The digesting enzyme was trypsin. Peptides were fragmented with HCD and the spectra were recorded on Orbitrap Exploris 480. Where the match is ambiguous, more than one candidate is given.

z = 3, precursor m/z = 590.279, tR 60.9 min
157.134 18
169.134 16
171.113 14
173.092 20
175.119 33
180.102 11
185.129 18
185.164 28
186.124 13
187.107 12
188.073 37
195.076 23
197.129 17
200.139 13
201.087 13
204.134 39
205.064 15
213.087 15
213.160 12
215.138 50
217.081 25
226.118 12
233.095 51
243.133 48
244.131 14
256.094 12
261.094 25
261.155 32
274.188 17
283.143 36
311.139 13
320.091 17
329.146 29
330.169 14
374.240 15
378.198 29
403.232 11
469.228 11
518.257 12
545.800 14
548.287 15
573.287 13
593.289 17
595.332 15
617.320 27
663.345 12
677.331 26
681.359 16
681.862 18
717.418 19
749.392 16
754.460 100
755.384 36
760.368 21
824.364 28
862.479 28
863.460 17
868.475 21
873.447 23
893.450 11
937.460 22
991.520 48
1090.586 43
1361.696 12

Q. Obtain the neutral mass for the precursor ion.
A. It comes to 1767.815 Da, via (m/z − 1.00728) × 3.

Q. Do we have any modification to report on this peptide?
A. Yes (oxidation on M3).

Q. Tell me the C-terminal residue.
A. Lysine, i.e. K.

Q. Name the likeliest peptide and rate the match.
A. MEM[+15.9949]GDVVELRPYEGK
Conf.: 95%
Other possibilities: none in contention

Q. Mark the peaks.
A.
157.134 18 ?
169.134 16 ?
171.113 14 ?
173.092 20 ?
175.119 33 ?
180.102 11 ?
185.129 18 ?
185.164 28 ?
186.124 13 y2-H2O
187.107 12 y2-NH3
188.073 37 ?
195.076 23 ?
197.129 17 ?
200.139 13 ?
201.087 13 ?
204.134 39 y2
205.064 15 ?
213.087 15 ?
213.160 12 ?
215.138 50 ?
217.081 25 ?
226.118 12 ?
233.095 51 a2
243.133 48 ?
244.131 14 ?
256.094 12 ?
261.094 25 b2
261.155 32 ?
274.188 17 ?
283.143 36 ?
311.139 13 ?
320.091 17 internal M[+15.9949]GD
329.146 29 ?
330.169 14 ?
374.240 15 ?
378.198 29 ?
403.232 11 ?
469.228 11 ?
518.257 12 ?
545.800 14 y9^2+
548.287 15 ?
573.287 13 ?
593.289 17 y5
595.332 15 y10^2+
617.320 27 ?
663.345 12 ?
677.331 26 ?
681.359 16 y12^2+
681.862 18 y12^2+ M+1
717.418 19 ?
749.392 16 y6
754.460 100 ?
755.384 36 ?
760.368 21 ?
824.364 28 ?
862.479 28 y7
863.460 17 ?
868.475 21 ?
873.447 23 ?
893.450 11 ?
937.460 22 ?
991.520 48 y8
1090.586 43 y9
1361.696 12 y12

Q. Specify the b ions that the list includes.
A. b2.

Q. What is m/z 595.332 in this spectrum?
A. m/z 595.332: y10^2+, the last 10 residues (VVELRPYEGK), charge 2+.

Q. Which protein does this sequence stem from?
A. Aconitate hydratase B (acnB, Q1LCH1), residues 303 to 317.